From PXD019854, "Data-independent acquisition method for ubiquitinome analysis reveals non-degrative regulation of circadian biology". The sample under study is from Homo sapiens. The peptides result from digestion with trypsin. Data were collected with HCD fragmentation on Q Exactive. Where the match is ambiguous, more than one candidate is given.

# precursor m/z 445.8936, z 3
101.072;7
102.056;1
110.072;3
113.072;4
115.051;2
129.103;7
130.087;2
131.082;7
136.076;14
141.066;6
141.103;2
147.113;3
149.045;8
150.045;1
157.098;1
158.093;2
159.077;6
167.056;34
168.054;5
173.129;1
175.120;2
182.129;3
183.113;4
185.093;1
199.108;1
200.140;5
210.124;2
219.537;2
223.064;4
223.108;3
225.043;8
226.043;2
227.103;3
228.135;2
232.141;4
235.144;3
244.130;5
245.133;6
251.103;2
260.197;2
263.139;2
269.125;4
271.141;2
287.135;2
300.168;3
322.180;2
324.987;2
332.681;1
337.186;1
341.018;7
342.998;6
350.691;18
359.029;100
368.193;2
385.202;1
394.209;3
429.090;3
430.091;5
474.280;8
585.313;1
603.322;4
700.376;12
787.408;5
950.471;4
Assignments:
175.120 y1
232.141 y2
474.280 y3
603.322 y4
700.376 y5
350.691 y5 2+
787.408 y6
394.209 y6 2+
950.471 y7
159.077 b2
287.135 b3
158.093 y1-NH3
585.313 y4-H2O
385.202 y6-H2O 2+
141.066 b2-H2O
269.125 b3-H2O
368.193 b4-H2O
131.082 a2
101.072 imm Q
102.056 imm E
136.076 imm Y
Best match: GTQVYSPEK[GG]GR
How sure: 99%
Formula: C56H90N18O20
Monoisotopic mass: 1334.6579 Da
Error: +0.8 ppm
Intensity explained: 30%
Bonds covered: 9 of 10
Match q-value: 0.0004
Source protein: U5 small nuclear ribonucleoprotein 200 kDa helicase (SNRNP200, O75643)
Residues: 830-840
Taxon: Homo sapiens